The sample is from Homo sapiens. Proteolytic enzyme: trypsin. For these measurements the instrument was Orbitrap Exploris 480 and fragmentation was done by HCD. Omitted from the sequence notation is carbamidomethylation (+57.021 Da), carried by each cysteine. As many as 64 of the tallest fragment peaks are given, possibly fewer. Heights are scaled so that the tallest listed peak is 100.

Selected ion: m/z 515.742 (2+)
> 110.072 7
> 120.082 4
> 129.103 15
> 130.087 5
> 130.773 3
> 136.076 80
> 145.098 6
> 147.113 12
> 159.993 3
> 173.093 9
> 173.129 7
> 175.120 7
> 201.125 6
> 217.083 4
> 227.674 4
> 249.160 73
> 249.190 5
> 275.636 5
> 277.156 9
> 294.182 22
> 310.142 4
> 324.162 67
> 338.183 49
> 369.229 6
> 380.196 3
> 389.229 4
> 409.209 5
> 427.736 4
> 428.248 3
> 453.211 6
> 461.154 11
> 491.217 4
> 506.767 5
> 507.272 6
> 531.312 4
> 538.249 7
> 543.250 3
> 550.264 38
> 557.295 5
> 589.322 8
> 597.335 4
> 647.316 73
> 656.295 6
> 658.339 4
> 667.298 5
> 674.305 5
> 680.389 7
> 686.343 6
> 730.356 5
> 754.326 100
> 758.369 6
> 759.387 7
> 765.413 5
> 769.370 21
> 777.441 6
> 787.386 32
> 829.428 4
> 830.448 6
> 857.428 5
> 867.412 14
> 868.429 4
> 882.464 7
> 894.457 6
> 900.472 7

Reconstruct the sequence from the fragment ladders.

The precursor appears at m/z 515.742 with charge 2+; its neutral mass is 1029.469 Da.

y ladder, starting at 19.018 for water plus a proton, read from the C-terminus:
y1 147.113: +128.095 = K
y2 294.182: +147.069 = F
y3 409.209: +115.027 = D
y4 538.249: +129.040 = E
y5 667.298: +129.049 = E
y6 754.326: +87.028 = S
y7 867.412: +113.086 = L/I
Going from the last y ion to the whole peptide (MH+): 163.06 = Y

The spectrum is assigned to YISEEDFK, calculated mass 1029.465 Da. The mass differences alone cannot distinguish L from I.

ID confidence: 99%
Marked peaks: 120.082 imm F | 129.103 y1-H2O | 130.087 y1-NH3 | 136.076 imm Y | 147.113 y1 | 249.160 a2 | 277.156 b2 | 294.182 y2 | 409.209 y3 | 461.154 internal-SEED | 538.249 y4 | 667.298 y5 | 754.326 y6 | 867.412 y7
Apparently also in the isolation window: LGEKEETIPPDYR, 3+, precursor 516.26. Ions: 175.120 y1 | 338.183 y2 | 428.248 b4 | 453.211 y3 | 550.264 y4 | 557.295 b5 | 647.316 y5 | 787.386 b7 | 900.472 b8